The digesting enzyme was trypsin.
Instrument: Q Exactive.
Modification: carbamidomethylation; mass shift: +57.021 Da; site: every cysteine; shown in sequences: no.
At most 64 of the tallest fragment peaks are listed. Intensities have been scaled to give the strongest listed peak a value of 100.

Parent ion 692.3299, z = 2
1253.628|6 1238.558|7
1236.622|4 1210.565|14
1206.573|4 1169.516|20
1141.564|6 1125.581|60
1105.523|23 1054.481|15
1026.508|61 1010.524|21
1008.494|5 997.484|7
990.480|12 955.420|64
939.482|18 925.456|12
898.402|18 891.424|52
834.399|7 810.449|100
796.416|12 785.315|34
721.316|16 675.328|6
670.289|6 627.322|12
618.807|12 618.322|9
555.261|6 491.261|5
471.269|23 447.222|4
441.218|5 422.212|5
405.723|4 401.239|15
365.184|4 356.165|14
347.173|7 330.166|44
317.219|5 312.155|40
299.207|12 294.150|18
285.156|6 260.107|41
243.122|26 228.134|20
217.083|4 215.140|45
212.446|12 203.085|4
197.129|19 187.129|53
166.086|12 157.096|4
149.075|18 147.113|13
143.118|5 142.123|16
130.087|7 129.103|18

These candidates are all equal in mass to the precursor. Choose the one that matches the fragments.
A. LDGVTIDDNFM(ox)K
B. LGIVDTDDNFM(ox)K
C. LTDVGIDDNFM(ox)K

LTDVGIDDNFM(ox)K, option C.

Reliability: 99%
Peaks accounted for: y(1)-H2O 129.103, y(1)-NH3 130.087, y(1) 147.113, b(2)-H2O 197.129, b(2) 215.140, y(2) 294.150, b(3)-H2O 312.155, b(3) 330.166, y(3) 441.218, y(4)-CH4SO 491.261, y(4) 555.261, y(5) 670.289, y(6)-CH4SO 721.316, y(6) 785.315, y(7)-CH4SO 834.399, y(8)-CH4SO 891.424, y(7) 898.402, y(8) 955.420, y(9) 1054.481, y(10)-CH4SO 1105.523, y(10) 1169.516, y(11)-CH4SO 1206.573
Probably mixed in: ELMAEPLEPQAR (2+, m/z 692.35): y(4) 471.269, y(7) 810.449, y(9) 1010.524, y(10) 1141.564